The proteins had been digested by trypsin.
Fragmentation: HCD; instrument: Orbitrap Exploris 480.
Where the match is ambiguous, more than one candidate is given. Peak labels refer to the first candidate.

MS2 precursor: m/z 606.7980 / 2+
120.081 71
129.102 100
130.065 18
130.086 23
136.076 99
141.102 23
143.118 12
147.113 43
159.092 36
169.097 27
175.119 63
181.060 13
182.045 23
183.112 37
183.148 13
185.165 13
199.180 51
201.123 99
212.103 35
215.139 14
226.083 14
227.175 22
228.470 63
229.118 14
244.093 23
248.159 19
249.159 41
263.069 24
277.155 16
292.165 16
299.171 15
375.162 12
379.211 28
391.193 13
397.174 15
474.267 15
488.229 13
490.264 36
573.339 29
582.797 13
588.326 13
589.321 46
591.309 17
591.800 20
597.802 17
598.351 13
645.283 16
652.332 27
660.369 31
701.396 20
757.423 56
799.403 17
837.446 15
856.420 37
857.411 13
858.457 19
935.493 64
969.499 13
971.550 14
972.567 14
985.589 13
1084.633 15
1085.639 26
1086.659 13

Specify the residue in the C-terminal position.
K (lysine).

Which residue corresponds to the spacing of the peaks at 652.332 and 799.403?
Measured gap 147.071 versus residue mass 147.068: a match to phenylalanine (F).

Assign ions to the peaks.
m/z 147.113: y1 +K
m/z 248.159: y2 +T
m/z 652.332: y5 +FQE
m/z 799.403: y6 +F
m/z 856.420: y7 +G
m/z 969.499: y8 +L
m/z 244.093: b2 +QD
m/z 129.102: y1-H2O
m/z 130.086: y1-NH3
m/z 488.229: y4-NH3
m/z 391.193: y6-H2O^2+
m/z 226.083: b2-H2O
m/z 397.174: b4-NH3
m/z 597.802: parent-H2O^2+
m/z 120.081: imm. F

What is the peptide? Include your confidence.
QDLGFFQETK, probability 99%
Another precursor seems to contribute: EVPNYKLITPAVVSER, charge 3, m/z 605.67; its peaks: y1 175.119, b2 229.118, y4 490.264, y6 660.369, y7 757.423, y9 971.550, y10 1084.633